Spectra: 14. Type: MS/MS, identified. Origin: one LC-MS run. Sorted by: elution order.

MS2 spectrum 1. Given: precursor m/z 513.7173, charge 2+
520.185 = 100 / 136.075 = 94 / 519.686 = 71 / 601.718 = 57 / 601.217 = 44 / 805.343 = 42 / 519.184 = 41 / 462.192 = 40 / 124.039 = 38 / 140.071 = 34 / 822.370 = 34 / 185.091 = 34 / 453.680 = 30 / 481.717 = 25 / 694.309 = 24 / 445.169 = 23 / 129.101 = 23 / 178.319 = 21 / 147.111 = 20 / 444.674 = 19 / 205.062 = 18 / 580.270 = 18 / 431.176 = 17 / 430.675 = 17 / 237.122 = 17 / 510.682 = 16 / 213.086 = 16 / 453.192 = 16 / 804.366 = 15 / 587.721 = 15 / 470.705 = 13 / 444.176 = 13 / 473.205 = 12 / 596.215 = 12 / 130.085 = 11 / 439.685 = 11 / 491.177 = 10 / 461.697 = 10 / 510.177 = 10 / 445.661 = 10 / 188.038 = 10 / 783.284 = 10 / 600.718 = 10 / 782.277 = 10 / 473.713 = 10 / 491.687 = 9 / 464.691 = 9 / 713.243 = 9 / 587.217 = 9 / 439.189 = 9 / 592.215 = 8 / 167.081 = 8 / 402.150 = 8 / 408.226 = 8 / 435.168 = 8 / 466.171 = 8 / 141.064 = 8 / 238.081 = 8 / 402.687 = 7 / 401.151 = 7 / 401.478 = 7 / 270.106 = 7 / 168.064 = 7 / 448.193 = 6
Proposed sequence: GM[Oxidation]QNGDNFK, probability 0.99
Assignments: y1-H2O 129.101, y1-NH3 130.085, b2-CH4SO 141.064, y1 147.111, b2 205.062, y7-H2O²⁺ 402.687, y3 408.226, p-CH4SO²⁺ 481.717, y5 580.270, y6 694.309, y7-H2O 804.366, y7-NH3 805.343, y7 822.370

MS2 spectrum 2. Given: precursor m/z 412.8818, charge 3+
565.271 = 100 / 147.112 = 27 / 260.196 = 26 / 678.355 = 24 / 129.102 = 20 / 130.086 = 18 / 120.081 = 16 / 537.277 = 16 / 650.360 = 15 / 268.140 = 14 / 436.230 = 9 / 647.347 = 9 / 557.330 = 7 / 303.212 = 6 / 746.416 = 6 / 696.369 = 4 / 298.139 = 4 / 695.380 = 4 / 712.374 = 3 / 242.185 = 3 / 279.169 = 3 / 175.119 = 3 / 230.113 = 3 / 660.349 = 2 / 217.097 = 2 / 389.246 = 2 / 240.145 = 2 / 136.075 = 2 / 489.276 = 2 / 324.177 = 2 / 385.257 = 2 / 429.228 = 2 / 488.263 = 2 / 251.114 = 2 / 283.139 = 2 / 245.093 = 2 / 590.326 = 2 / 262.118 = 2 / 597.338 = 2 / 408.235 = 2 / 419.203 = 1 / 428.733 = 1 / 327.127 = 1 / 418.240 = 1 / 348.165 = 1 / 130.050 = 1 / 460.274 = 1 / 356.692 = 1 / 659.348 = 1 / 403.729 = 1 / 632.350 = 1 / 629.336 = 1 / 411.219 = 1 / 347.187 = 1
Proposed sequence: FNTQVGTADKR, probability 0.90
Assignments: imm F 120.081, y1 175.119, b2-NH3 245.093, b2 262.118, y2 303.212, y6²⁺ 324.177, y3 418.240, y8-H2O²⁺ 428.733, y8-NH3²⁺ 429.228, y9²⁺ 488.263, y4 489.276, y5 590.326, y6-H2O 629.336, y6 647.347, y7 746.416

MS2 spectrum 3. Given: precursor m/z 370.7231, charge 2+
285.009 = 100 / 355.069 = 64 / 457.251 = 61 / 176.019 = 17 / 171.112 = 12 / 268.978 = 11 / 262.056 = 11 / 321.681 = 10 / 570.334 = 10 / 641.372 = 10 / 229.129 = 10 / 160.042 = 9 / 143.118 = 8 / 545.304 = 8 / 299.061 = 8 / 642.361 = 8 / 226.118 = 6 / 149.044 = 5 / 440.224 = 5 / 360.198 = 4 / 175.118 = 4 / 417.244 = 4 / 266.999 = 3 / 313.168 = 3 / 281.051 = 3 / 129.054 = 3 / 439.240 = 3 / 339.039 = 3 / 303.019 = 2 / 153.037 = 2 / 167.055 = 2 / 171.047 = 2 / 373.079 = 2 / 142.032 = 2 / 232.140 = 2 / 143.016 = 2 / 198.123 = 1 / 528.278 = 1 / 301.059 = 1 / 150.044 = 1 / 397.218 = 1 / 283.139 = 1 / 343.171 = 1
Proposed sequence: VAIPQGR, probability 0.99
Assignments: a2 143.118, b2 171.112, y1 175.118, y4²⁺ 229.129, y2 232.140, int PQG 283.139, y3-NH3 343.171, y3 360.198, y4-H2O 439.240, y4-NH3 440.224, y4 457.251, y5 570.334, y6 641.372

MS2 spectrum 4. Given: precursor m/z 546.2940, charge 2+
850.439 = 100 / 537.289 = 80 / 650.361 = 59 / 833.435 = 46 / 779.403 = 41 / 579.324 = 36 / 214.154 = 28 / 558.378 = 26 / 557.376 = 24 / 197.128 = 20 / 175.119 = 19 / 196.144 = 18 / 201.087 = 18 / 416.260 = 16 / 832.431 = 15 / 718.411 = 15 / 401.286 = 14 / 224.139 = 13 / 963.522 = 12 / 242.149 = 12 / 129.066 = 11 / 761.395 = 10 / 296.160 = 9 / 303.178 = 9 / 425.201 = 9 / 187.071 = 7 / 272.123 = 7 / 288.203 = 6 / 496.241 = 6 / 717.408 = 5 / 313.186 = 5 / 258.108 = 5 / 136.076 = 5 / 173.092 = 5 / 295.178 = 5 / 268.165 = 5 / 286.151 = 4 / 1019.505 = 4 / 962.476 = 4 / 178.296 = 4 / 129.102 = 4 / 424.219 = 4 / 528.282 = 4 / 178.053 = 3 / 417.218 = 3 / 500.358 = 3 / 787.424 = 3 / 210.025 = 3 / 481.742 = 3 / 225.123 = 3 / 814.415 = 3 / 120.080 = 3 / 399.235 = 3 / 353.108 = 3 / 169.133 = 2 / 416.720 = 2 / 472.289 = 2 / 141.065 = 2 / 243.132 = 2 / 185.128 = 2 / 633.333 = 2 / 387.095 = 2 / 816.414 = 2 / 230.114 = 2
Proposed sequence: QLAEAYLQR, probability 0.99
Assignments: imm Y 136.076, int AE-CO 173.092, y1 175.119, int LA 185.128, int AE 201.087, a2 214.154, b2-H2O 224.139, b2-NH3 225.123, b2 242.149, int AEA 272.123, y2-NH3 286.151, b3-H2O 295.178, b3-NH3 296.160, y2 303.178, b3 313.186, y3-NH3 399.235, y3 416.260, y7-H2O²⁺ 416.720, b4-H2O 424.219, b4-NH3 425.201, b5-NH3 496.241, p-H2O²⁺ 537.289, y4 579.324, y5-NH3 633.333, y5 650.361, y6-H2O 761.395, y6 779.403, y7-H2O 832.431, y7 850.439, y8 963.522

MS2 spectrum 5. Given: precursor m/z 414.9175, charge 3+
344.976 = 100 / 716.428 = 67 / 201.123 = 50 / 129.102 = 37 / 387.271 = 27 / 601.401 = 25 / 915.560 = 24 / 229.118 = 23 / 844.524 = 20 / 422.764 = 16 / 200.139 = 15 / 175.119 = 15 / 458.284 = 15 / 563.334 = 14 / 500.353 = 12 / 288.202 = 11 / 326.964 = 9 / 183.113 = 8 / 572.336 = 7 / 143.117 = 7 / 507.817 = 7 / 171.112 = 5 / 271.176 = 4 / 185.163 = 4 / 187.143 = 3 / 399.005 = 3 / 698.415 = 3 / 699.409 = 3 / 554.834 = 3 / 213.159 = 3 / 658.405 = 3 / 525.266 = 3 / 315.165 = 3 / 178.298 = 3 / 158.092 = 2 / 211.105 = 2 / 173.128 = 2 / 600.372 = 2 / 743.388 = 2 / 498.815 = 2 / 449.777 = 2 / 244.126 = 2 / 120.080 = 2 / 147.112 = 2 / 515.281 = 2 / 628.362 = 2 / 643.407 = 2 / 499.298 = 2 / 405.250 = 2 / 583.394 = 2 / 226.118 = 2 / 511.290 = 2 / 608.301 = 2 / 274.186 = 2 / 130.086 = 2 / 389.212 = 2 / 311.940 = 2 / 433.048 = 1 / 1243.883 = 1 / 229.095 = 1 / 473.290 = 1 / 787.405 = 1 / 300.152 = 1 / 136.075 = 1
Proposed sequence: VEVAKDTIVLR, probability 0.99
Assignments: int VA-CO 143.117, y1-NH3 158.092, int VA 171.112, y1 175.119, int IV-CO 185.163, int AK 200.139, a2 201.123, b2-H2O 211.105, int IV 213.159, b2 229.118, int KD 244.126, y2-NH3 271.176, y2 288.202, int EVA 300.152, int AKD 315.165, y3 387.271, y7²⁺ 422.764, y8²⁺ 458.284, y9-H2O²⁺ 498.815, y4 500.353, y9²⁺ 507.817, y10-H2O²⁺ 563.334, y10²⁺ 572.336, y5-H2O 583.394, y5 601.401, y6-H2O 698.415, y6 716.428, b7 743.388, y7 844.524, y8 915.560

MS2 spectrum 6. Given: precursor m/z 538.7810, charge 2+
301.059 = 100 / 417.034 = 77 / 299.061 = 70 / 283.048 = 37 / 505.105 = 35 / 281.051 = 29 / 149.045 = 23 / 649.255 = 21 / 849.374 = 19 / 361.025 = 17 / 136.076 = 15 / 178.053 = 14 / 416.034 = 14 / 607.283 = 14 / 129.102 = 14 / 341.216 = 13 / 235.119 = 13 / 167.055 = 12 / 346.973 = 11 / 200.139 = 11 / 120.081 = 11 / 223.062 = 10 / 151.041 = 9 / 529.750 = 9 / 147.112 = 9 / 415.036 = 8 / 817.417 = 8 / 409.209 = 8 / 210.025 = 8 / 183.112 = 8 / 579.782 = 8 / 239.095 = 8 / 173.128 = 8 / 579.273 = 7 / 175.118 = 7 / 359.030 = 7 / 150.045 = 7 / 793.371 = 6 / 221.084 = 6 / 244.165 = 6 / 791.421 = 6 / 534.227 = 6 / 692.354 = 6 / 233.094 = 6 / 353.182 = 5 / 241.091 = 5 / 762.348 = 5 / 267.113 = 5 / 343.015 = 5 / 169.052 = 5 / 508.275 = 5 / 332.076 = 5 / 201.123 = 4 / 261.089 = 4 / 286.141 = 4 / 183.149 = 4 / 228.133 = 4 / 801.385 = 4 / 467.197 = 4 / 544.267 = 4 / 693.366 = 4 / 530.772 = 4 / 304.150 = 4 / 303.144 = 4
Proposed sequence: DGLVITSTDR, probability 0.90
Assignments: y1 175.118, b3 286.141, y5 579.273, y6 692.354, y7 791.421

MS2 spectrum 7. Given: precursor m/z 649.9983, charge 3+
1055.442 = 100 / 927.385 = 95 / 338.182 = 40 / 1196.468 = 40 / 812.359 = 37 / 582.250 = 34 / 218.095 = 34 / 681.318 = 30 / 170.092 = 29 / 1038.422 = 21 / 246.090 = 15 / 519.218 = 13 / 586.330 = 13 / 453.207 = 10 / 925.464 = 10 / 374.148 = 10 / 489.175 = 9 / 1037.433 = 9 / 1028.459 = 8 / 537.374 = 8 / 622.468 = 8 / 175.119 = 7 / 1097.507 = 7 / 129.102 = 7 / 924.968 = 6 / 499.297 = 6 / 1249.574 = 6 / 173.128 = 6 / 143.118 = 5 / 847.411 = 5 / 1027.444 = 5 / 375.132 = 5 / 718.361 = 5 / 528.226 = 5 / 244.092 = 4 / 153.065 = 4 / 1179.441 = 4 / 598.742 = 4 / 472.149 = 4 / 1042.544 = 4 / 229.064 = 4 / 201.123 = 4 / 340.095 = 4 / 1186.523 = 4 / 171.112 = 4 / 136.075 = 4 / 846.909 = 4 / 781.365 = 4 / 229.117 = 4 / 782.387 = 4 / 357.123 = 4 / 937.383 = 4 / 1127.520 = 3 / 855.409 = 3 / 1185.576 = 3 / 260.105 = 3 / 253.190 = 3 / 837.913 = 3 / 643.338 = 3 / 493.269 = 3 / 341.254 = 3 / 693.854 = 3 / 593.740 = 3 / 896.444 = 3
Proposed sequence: VGVEGLAHGDEAGGLSGAPVR, probability 0.90
Assignments: a2 129.102, y1 175.119, y5 499.297, y6 586.330, y17²⁺ 782.387, b19²⁺ 837.913, y18²⁺ 846.909, y18²⁺ iso1 847.411, y19²⁺ 896.444, y20²⁺ 924.968, y20²⁺ iso1 925.464, y13 1185.576, b14 1249.574
Likely co-fragmented peptide: NMQDMVEDYR (2+, m/z 650.77): b2 246.090, y2 338.182, b3 374.148, y3 453.207, b4 489.175, y4 582.250, y5 681.318, y6 812.359, y7 927.385, y8 1055.442

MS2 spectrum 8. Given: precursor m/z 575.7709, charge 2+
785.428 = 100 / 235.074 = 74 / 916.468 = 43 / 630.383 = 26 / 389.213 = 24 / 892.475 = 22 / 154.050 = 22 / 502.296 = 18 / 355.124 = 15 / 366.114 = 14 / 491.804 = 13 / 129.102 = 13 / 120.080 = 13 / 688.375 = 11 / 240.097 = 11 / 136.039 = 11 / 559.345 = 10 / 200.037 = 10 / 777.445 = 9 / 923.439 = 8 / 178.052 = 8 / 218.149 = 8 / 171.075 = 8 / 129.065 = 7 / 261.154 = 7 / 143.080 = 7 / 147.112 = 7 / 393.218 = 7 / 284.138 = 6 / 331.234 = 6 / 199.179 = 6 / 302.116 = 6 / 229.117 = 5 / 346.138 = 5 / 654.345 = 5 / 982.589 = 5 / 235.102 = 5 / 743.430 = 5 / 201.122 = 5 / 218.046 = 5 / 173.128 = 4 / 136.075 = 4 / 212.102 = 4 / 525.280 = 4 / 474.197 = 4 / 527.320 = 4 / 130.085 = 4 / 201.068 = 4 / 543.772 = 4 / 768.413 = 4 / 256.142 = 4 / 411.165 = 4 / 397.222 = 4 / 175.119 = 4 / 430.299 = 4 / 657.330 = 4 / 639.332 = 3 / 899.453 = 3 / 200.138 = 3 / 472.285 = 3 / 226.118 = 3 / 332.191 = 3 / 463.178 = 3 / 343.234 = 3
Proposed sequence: SM[Oxidation]MPWIGANK, probability 0.99
Assignments: int GA 129.065, y1-H2O 129.102, y1-NH3 130.085, y1 147.112, b2-CH4SO 171.075, b2 235.074, int PW-CO 256.142, y2 261.154, int PW 284.138, b3-CH4SO 302.116, y3 332.191, b3 366.114, y4 389.213, y7²⁺ 393.218, int PWI 397.222, y5 502.296, int PWIGA 525.280, p-CH4SO²⁺ 543.772, y6 688.375, y7 785.428, y8 916.468

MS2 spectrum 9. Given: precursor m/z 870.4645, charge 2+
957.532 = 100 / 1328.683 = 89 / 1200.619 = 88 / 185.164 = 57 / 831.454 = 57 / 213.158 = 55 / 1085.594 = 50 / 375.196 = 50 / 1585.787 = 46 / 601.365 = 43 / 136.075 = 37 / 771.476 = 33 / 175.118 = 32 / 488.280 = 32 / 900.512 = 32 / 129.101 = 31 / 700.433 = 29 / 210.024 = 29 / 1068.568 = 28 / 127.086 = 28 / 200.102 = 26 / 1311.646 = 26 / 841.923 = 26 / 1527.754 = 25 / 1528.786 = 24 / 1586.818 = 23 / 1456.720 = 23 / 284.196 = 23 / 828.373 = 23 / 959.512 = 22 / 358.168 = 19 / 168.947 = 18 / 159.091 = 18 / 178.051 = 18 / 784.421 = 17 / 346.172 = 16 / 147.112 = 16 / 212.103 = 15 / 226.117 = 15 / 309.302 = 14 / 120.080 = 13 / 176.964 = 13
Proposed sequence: VLAQQDQGEAVLLAER, probability 0.99
Assignments: y1 175.118, a2 185.164, int AQ 200.102, b2 213.158, b3 284.196, y3-NH3 358.168, y3 375.196, y4 488.280, y5 601.365, y6 700.433, y7 771.476, y8 900.512, y9 957.532, y10-NH3 1068.568, y10 1085.594, y11 1200.619, y12-NH3 1311.646, y12 1328.683, y13 1456.720, y14 1527.754

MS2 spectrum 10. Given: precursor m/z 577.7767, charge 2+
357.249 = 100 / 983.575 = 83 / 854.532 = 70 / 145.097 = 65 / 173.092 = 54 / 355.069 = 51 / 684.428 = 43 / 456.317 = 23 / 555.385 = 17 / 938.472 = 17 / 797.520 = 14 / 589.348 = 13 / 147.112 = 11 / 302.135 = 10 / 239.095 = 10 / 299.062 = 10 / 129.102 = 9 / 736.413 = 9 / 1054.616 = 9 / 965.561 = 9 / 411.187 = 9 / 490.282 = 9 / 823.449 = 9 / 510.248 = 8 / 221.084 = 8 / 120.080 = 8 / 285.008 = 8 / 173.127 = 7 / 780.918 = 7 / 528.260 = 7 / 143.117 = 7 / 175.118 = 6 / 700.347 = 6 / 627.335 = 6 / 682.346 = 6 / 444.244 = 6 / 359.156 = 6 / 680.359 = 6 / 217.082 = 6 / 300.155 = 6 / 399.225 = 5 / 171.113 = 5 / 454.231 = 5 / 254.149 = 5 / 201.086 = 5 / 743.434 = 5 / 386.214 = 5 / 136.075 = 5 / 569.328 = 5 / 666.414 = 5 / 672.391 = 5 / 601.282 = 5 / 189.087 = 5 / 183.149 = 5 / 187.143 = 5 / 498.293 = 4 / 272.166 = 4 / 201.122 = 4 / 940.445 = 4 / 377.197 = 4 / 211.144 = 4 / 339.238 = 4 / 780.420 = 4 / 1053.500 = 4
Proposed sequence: TDDSFVIMAR, probability 0.90
Assignments: imm F 120.080, y1 175.118, a2 189.087, b2 217.082, y3 377.197, y4 490.282, y5 589.348, y6 736.413, y7 823.449, y8 938.472, y9 1053.500

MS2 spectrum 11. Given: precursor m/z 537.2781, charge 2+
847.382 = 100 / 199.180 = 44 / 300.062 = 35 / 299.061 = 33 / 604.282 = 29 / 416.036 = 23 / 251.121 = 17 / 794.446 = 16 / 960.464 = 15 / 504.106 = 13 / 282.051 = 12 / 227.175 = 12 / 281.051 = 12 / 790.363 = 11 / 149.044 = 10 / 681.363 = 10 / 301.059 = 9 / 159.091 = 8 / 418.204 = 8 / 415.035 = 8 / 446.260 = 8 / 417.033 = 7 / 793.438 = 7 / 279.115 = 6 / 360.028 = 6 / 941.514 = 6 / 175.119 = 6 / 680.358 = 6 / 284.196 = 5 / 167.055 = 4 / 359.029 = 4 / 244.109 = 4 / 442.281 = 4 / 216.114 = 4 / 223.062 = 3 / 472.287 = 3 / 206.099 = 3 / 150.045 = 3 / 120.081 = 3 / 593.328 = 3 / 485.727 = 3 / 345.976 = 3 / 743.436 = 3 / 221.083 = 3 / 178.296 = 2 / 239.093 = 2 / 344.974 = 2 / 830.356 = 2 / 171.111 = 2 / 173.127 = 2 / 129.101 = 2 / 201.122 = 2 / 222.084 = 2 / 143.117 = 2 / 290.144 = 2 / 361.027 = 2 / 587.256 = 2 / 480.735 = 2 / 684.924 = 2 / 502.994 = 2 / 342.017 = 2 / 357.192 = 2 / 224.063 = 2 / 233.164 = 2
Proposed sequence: LLGWWQDR, probability 0.99
Assignments: int LG-CO 143.117, imm W 159.091, int LG 171.111, y1 175.119, a2 199.180, int GW-CO 216.114, b2 227.175, int GW 244.109, b3 284.196, y2 290.144, int LGW 357.192, y3 418.204, y7²⁺ 480.735, y4-NH3 587.256, y4 604.282, y5 790.363, y6-NH3 830.356, y6 847.382, y7 960.464
Likely co-fragmented peptide: MFLSFPTTK (2+, m/z 536.28): b2 279.115, y4 446.260, y5 593.328, y6 680.358, y7 793.438

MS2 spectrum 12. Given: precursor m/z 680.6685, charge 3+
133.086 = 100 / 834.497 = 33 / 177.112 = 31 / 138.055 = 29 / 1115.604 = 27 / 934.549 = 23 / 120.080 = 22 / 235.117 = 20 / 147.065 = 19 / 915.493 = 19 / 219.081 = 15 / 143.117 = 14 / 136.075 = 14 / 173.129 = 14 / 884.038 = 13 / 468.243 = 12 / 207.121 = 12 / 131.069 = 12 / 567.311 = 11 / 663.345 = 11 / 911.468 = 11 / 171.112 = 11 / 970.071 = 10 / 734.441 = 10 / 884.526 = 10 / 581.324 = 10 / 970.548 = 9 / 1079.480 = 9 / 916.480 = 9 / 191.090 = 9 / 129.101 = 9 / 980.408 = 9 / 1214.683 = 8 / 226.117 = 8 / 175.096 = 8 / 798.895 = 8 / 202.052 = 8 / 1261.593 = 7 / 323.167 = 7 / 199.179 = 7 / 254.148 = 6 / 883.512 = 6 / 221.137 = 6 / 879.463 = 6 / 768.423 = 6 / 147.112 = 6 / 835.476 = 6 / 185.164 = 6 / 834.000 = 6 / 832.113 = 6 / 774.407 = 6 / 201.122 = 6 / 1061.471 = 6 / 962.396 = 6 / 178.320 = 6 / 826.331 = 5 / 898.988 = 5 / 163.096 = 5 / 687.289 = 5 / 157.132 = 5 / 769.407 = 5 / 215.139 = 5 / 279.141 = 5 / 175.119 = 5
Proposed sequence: AM[Oxidation]FQNM[Oxidation]AVSLFEHELIK, probability 0.90
Assignments: imm F 120.080, y1-H2O 129.101, y1 147.112, b2 219.081, y6 768.423, b7 826.331, y15-CH4SO²⁺ 879.463, y15²⁺ 911.468, y7 915.493, y9 1115.604, y10 1214.683

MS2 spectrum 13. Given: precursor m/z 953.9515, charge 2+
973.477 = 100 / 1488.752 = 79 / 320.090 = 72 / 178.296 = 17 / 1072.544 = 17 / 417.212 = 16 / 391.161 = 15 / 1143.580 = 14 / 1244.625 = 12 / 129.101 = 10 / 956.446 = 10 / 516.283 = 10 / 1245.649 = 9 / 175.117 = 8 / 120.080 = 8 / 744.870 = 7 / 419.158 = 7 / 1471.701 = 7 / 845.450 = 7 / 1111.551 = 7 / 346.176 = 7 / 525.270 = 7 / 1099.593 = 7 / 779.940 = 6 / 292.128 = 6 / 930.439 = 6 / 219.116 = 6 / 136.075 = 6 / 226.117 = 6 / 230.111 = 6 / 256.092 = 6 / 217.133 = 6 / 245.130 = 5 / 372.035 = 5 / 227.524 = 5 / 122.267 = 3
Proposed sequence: GDM[Oxidation]VPFTAVPFGFYTNK, probability 0.90
Assignments: imm F 120.080, y1-H2O 129.101, imm Y 136.075, int PF-CO 217.133, int PF 245.130, b3-CH4SO 256.092, b3 320.090, int PFT 346.176, a4 391.161, int PFTA 417.212, b4 419.158, int PFTAV 516.283, y4 525.270, y13²⁺ 744.870, y8-NH3 956.446, y8 973.477, y9 1072.544, y10 1143.580, y11 1244.625, y13 1488.752

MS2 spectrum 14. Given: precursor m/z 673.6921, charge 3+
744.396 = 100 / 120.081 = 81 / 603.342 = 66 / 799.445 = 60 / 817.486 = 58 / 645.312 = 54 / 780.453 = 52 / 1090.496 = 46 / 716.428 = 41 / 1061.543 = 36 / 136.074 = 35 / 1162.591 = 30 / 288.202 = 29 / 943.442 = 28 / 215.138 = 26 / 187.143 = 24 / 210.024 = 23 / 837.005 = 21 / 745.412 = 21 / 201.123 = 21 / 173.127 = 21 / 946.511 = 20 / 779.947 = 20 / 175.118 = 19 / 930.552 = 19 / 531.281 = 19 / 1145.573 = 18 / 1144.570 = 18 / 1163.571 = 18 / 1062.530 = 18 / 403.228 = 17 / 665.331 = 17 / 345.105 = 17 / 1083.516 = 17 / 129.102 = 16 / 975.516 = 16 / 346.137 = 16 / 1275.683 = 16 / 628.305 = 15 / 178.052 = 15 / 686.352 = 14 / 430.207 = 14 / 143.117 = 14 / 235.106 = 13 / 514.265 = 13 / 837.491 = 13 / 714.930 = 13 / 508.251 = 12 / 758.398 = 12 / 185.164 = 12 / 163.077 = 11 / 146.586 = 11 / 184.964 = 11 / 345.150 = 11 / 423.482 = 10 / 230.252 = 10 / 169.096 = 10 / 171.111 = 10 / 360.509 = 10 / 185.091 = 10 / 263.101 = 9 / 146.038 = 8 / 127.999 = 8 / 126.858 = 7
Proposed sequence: DGFRPIIFDTIVNQDIR, probability 0.99
Assignments: imm F 120.081, y1 175.118, y2 288.202, y3 403.228, y4-NH3 514.265, y4 531.281, y5-NH3 628.305, b6 686.352, y6 744.396, b7 799.445, b8 946.511, b9 1061.543, b10-H2O 1144.570, b10-NH3 1145.573, b10 1162.591, b11 1275.683

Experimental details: Proteolysis: trypsin. The instrument in this experiment was LTQ Orbitrap Elite; ions were fragmented by HCD.